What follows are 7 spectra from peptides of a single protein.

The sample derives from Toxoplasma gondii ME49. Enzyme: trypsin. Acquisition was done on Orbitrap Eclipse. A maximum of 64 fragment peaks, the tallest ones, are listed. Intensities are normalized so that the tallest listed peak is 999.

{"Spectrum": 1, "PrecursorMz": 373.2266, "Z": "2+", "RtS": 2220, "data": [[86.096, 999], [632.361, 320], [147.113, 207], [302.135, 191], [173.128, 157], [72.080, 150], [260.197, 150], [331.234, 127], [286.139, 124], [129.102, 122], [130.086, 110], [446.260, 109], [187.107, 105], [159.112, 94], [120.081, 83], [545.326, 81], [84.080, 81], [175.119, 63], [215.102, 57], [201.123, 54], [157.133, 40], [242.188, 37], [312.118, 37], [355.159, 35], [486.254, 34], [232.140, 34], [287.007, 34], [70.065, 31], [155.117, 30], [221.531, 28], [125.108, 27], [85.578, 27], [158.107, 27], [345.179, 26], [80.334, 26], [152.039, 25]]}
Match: LSVDALK - very high
What each peak is: 86.096 is immonium L/I; 632.361 is y6; 147.113 is y1; 302.135 is int(SVD); 173.128 is a2; 72.080 is immonium V; 260.197 is y2; 331.234 is y3; 286.139 is int(VDA); 129.102 is y1-H2O; 130.086 is y1-NH3; 446.260 is y4; 187.107 is int(SV); 159.112 is int(SV-CO); 545.326 is y5; 84.080 is immonium K-NH3; 215.102 is int(VD); 201.123 is b2; 242.188 is y2-H2O; 486.254 is b5

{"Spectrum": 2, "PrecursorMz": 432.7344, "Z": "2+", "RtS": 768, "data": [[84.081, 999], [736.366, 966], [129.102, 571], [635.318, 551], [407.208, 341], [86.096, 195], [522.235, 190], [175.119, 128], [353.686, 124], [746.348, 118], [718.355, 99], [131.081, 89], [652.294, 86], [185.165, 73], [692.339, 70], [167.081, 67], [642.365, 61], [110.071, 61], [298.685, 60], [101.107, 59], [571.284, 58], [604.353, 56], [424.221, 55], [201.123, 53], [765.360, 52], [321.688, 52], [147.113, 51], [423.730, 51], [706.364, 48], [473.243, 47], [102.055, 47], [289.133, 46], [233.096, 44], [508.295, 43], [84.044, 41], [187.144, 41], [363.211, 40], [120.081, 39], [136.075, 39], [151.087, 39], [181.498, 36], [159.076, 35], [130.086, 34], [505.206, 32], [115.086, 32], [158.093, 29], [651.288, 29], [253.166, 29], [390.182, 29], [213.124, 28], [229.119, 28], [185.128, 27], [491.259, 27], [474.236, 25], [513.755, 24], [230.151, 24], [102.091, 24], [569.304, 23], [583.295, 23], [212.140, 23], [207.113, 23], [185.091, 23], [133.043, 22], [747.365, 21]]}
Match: KTLDTMR - very high
What each peak is: 84.081 is immonium K-NH3; 736.366 is y6; 635.318 is y5; 407.208 is y3; 86.096 is immonium L/I; 522.235 is y4; 175.119 is y1; 718.355 is y6-H2O; 101.107 is a1; 424.221 is parent-NH3++; 201.123 is int(LD-CO); 423.730 is parent-H2O++; 289.133 is y2-NH3; 233.096 is int(TM); 505.206 is y4-NH3; 158.093 is y1-NH3; 390.182 is y3-NH3; 213.124 is b2-NH3; 229.119 is int(LD); 230.151 is b2; 212.140 is b2-H2O

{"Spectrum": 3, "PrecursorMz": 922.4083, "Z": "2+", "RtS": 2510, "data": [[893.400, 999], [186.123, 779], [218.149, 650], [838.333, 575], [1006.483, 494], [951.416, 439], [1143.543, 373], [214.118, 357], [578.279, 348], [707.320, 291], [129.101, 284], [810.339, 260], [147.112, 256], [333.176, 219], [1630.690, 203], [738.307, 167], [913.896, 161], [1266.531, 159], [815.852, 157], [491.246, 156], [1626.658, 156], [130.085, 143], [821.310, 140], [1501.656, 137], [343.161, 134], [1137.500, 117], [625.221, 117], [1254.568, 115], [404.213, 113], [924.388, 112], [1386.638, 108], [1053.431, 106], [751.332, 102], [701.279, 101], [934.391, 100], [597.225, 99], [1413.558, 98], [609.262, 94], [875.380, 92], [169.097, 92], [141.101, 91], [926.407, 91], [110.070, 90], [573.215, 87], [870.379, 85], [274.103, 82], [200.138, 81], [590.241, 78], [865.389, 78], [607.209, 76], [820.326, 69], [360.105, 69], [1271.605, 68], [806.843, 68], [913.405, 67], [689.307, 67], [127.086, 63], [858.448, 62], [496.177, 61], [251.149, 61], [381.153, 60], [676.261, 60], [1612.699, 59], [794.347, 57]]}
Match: NVEDDQHIWESSADAK - very high
What each peak is: 893.400 is y8; 186.123 is a2; 218.149 is y2; 838.333 is b7; 1006.483 is y9; 951.416 is b8; 1143.543 is y10; 214.118 is b2; 578.279 is y6; 707.320 is y7; 129.101 is y1-H2O; 810.339 is a7; 147.112 is y1; 333.176 is y3; 1630.690 is y14; 913.896 is parent-NH3++; 1266.531 is b10; 815.852 is y14++; 491.246 is y5; 1626.658 is b14; 130.085 is y1-NH3; 821.310 is b7-NH3; 1501.656 is y13; 343.161 is b3; 1137.500 is b9; 1254.568 is y11-NH3; 404.213 is y4; 1386.638 is y12; 751.332 is y13++; 701.279 is b6; 934.391 is b8-NH3; 110.070 is immonium H; 573.215 is b5; 274.103 is int(SAD); 200.138 is y2-H2O; 865.389 is y15++; 820.326 is b7-H2O; 360.105 is int(EDD); 1271.605 is y11; 806.843 is y14-H2O++; 913.405 is parent-H2O++; 689.307 is y7-H2O; 496.177 is int(DDQH); 251.149 is int(HI); 381.153 is int(DQH); 1612.699 is y14-H2O

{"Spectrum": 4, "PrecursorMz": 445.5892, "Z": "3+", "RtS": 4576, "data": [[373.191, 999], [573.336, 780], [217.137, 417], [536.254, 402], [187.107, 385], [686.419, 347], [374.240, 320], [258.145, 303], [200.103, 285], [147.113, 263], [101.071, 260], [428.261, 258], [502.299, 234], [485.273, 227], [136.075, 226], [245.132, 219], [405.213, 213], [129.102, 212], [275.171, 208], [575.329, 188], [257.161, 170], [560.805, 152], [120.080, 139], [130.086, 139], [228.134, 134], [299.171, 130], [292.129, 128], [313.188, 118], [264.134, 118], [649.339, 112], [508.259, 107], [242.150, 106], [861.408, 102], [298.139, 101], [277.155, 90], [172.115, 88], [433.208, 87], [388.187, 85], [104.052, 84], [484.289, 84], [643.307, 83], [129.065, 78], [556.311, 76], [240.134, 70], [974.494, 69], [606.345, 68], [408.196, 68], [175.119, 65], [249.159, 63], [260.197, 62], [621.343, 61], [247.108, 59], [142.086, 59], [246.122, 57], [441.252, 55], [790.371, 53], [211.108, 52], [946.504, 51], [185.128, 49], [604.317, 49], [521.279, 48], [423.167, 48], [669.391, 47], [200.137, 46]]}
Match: MIQYLLAQVQK - very high
What each peak is: 373.191 is b3; 573.336 is y5; 217.137 is a2; 536.254 is b4; 686.419 is y6; 374.240 is y3; 258.145 is y2-NH3; 200.103 is int(AQ); 147.113 is y1; 101.071 is immonium Q; 502.299 is y4; 485.273 is y4-NH3; 136.075 is immonium Y; 245.132 is b2; 405.213 is int(IQY); 129.102 is y1-H2O; 275.171 is y2; 257.161 is y2-H2O; 130.086 is y1-NH3; 228.134 is int(QV); 299.171 is int(AQV); 292.129 is int(QY); 313.188 is int(LAQ); 264.134 is int(QY-CO); 649.339 is b5; 508.259 is a4; 242.150 is int(IQ); 277.155 is int(YL); 104.052 is immonium M; 484.289 is y4-H2O; 556.311 is y5-NH3; 249.159 is int(YL-CO); 621.343 is a5; 185.128 is int(LA); 669.391 is y6-NH3; 200.137 is int(QV-CO)

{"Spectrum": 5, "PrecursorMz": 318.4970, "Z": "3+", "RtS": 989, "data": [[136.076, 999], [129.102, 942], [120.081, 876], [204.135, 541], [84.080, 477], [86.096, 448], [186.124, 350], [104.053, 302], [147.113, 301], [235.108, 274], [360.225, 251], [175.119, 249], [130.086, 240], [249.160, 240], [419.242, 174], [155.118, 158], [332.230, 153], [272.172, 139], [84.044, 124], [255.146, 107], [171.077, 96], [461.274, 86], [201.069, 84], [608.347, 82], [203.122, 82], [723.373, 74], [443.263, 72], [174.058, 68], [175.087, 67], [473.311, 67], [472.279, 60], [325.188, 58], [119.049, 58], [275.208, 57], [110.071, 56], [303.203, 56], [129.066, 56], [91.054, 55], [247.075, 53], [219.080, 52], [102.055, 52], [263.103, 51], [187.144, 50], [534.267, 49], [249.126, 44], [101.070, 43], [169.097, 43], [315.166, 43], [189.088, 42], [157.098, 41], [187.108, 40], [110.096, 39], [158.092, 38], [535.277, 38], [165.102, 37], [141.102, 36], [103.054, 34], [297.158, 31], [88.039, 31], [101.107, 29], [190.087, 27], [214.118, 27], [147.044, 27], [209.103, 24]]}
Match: VMDFEGKK - very high
What each peak is: 129.102 is y1-H2O; 120.081 is immonium F; 84.080 is immonium K-NH3; 104.053 is immonium M; 147.113 is y1; 130.086 is y1-NH3; 332.230 is y3; 84.044 is immonium E-H2O; 461.274 is y4; 608.347 is y5; 203.122 is a2; 723.373 is y6; 443.263 is y4-H2O; 275.208 is y2; 102.055 is immonium E; 315.166 is int(EGK); 297.158 is int(EGK-H2O); 88.039 is immonium D; 101.107 is immonium K

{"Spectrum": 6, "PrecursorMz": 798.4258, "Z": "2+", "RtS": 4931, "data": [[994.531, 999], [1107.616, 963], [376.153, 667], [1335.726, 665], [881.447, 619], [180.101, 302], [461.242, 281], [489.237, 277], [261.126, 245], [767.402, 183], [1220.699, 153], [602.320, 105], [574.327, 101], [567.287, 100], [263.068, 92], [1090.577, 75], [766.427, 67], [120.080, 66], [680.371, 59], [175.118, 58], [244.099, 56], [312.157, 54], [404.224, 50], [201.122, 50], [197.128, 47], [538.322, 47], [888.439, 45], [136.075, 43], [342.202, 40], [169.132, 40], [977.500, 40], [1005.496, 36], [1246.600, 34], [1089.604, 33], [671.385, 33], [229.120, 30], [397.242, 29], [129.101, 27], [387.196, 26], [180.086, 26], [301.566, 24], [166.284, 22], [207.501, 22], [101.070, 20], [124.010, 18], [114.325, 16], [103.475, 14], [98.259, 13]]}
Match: LM(ox)DIIINSLYTQR - very high
What each peak is: 994.531 is y8; 1107.616 is y9; 376.153 is b3; 1335.726 is y11; 881.447 is y7; 461.242 is a4; 489.237 is b4; 261.126 is b2; 767.402 is y6; 1220.699 is y10; 602.320 is b5; 574.327 is a5; 567.287 is y4; 263.068 is int(M(ox)D); 766.427 is parent-CH4SO++; 680.371 is y5; 175.118 is y1; 312.157 is b3-CH4SO; 404.224 is y3; 201.122 is int(SL); 197.128 is b2-CH4SO; 538.322 is b5-CH4SO; 136.075 is immonium Y; 342.202 is int(DII); 977.500 is y8-NH3; 1089.604 is y9-H2O; 229.120 is int(DI); 387.196 is y3-NH3; 101.070 is immonium Q

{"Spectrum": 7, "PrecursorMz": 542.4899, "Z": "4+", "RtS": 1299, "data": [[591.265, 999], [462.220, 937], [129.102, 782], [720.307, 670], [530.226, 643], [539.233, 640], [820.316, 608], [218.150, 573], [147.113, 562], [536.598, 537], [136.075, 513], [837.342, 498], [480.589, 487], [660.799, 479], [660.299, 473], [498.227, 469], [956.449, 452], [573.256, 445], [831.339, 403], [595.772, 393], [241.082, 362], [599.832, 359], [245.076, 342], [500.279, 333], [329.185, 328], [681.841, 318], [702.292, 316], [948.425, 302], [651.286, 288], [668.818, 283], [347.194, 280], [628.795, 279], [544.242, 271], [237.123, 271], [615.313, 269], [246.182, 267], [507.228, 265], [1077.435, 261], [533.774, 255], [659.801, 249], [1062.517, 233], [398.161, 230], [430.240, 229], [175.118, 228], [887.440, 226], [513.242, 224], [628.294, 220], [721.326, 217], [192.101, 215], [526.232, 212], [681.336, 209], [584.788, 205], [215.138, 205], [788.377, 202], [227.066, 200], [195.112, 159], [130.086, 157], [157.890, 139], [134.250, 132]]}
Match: EREEM(ox)EKELEQEEDEAK - very high
What each peak is: 591.265 is y5; 462.220 is y4; 129.102 is y1-H2O; 720.307 is y6; 530.226 is b8-H2O++; 539.233 is b8++; 820.316 is b6; 218.150 is y2; 147.113 is y1; 660.799 is b10++ M+1; 660.299 is b10++; 573.256 is y5-H2O; 831.339 is y7-NH3; 595.772 is b9++; 245.076 is int(ED); 329.185 is y3-H2O; 702.292 is y6-H2O; 948.425 is b7; 651.286 is b10-H2O++; 347.194 is y3; 544.242 is b4; 1077.435 is b8; 398.161 is b3-NH3; 526.232 is b12+++; 227.066 is int(ED-H2O); 130.086 is y1-NH3

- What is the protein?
  Heat shock protein 90, putative (TGME49_244560, A0A125YHZ8).

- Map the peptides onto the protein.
  LMDIIINSLYTQR (97-109), NVEDDQHIWESSADAK (222-237), KTLDTMR (483-489), LSVDALK (491-497), EREEMEKELEQEEDEAK (498-514), VMDFEGKK (628-635), MIQYLLAQVQK (737-747).

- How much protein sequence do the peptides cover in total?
  Residue count: 79 covered of 847 total (9%).